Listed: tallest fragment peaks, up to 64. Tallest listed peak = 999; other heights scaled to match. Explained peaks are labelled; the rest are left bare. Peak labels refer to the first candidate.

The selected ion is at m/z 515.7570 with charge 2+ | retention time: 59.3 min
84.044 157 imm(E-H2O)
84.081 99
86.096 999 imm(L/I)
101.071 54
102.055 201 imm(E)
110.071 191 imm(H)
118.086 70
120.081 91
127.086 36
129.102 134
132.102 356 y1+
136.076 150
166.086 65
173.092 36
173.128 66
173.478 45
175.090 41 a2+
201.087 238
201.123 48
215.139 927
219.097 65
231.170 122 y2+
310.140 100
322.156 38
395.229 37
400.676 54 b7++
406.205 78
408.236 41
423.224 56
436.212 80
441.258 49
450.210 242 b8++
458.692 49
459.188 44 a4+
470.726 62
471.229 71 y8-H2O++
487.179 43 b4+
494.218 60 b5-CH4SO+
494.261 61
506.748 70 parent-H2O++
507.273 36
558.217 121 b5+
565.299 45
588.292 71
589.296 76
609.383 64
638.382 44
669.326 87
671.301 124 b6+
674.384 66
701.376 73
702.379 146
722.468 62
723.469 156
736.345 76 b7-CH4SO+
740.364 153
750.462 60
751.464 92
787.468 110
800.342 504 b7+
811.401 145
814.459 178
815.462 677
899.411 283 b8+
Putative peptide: AMM[+15.9949]HALEVL
Confidence: 0.70
Other possibilities: AM[+15.9949]MHALEVL [0.25]
Protein match: Protein enabled homolog (ENAH, Q8N8S7)
Location: 103-111

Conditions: Taxon: Homo sapiens. Recorded for this sample: run type: fraction series; strain: SK-N-MC expressing HLA-A*02:01; material: cells; health: Ewing sarcoma; treatment: interferon gamma; dose: 100 IU/mL; time: 24 h; extract: HLA class I peptides (bb7.2 immunoprecipitation); fraction: 6. The peptides went into the measurement without being digested by a protease. Spectra were recorded on Orbitrap Fusion using HCD fragmentation.